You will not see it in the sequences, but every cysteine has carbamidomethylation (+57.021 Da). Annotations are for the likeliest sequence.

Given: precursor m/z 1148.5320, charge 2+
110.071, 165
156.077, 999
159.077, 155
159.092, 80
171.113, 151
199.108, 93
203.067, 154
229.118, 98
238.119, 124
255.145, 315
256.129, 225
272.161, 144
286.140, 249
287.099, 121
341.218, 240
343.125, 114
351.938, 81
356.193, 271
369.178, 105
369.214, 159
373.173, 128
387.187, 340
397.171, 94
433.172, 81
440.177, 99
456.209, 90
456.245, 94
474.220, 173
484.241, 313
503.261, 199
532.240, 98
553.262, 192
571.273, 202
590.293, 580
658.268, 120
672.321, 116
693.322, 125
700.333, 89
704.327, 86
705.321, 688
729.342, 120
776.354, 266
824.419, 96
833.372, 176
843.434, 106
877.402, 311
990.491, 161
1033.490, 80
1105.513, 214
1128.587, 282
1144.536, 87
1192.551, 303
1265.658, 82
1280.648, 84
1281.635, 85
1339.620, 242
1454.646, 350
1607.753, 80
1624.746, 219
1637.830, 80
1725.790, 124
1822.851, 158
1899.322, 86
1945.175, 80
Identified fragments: 156.077 is y1+ +H, 255.145 is y2+ +V, 356.193 is y3+ +T, 503.261 is y4+ +F, 590.293 is y5+ +S, 705.321 is y6+ +N(deam), 776.354 is y7+ +A, 877.402 is y8+ +T, 990.491 is y9+ +I, 1105.513 is y10+ +D, 1192.551 is y11+ +S, 1339.620 is y12+ +F, 1454.646 is y13+ +D, 1624.746 is y15+ +GI, 1725.790 is y16+ +T, 1822.851 is y17+ +P, 159.077 is b2+ +TG, 272.161 is b3+ +L, 387.187 is b4+ +D, 474.220 is b5+ +S, 571.273 is b6+ +P, 672.321 is b7+ +T, 729.342 is b8+ +G, 369.178 is b4-H2O+, 456.209 is b5-H2O+, 553.262 is b6-H2O+, 824.419 is b9-H2O+, 171.113 is internal-GL, 199.108 is internal-PT, 203.067 is internal-DS, 229.118 is internal-LD, 238.119 is internal-PTG-H2O, 256.129 is internal-PTG, 286.140 is internal-GLD, 369.214 is internal-PTGI, 373.173 is internal-GLDS, 484.241 is internal-PTGID, 110.071 is H immonium
Suggested sequence: TGLDSPTGIDFSDITAN(deam)SFTVH
Reliability: 0.99
Modifications: deamidation on N17; Molecular formula: C100H150N24O38; Monoisotopic mass: 2295.0543 Da; Precursor error: -2.1 ppm; Explained intensity: 76%; Backbone bonds with an ion: 20 of 21; Residues the ladder does not order: T1-G2

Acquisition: The sample was obtained from Homo sapiens. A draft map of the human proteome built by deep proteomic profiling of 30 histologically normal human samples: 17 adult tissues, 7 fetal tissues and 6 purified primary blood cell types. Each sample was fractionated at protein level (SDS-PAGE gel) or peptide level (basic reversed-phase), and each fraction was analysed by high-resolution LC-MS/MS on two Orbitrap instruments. The sample: clinical group: histologically normal; time: adult; material: colon; extract: basic reversed-phase peptide fractionation; method: basic reversed-phase fractionation, LTQ Orbitrap Elite; fraction: 12. Ions fragmented via HCD.